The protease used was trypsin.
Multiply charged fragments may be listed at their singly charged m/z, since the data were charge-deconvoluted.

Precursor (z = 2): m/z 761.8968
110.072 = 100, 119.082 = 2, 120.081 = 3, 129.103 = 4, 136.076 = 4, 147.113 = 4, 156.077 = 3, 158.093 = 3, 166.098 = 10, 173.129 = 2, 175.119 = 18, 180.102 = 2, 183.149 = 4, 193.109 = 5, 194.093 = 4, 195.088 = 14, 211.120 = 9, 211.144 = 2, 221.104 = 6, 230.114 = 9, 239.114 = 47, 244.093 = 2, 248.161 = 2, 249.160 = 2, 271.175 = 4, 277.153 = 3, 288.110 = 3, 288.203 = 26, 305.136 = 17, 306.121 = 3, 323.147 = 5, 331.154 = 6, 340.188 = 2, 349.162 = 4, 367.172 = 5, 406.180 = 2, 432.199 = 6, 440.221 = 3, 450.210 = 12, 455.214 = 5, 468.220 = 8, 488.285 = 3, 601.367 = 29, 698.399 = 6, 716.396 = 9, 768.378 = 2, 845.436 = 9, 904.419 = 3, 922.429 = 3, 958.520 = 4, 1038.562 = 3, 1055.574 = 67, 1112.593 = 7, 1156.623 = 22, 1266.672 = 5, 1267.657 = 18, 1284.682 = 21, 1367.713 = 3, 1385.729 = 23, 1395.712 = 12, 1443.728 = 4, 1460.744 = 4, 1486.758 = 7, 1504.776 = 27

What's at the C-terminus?
Arginine [R].

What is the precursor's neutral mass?
1521.779 Da; that is (m/z − 1.00728) times 2.

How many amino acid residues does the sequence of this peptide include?
13 amino acid residues.

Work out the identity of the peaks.
110.072: imm H | 158.093: y(1)-NH3 | 175.119: y(1) | 183.149: int PI-CO | 211.120: a(2) | 211.144: int PI | 221.104: b(2)-H2O | 230.114: int TQ | 239.114: b(2) | 271.175: y(2)-NH3 | 288.203: y(2) | 340.188: int PIE | 349.162: b(3)-H2O | 367.172: b(3) | 450.210: b(4)-H2O | 455.214: int PIED | 468.220: b(4) | 488.285: y(4) | 601.367: y(5) | 716.396: y(6) | 845.436: y(7) | 904.419: b(8)-H2O | 922.429: b(8) | 958.520: y(8) | 1055.574: y(9) | 1156.623: y(10) | 1266.672: y(11)-H2O | 1267.657: y(11)-NH3 | 1284.682: y(11) | 1367.713: y(12)-H2O | 1385.729: y(12)

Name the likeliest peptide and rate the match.
HTQTPIEDLAELR (firm, 99%)

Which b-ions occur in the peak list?
b2, b3, b4 and b8.

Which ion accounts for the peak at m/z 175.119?
The ion at m/z 175.119 is y(1), corresponding to the last residue (R), charge 1+.

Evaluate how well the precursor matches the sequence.
That is an error of +0.2 ppm, since the calculated m/z is 761.8966.

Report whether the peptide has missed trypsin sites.
Zero missed sites.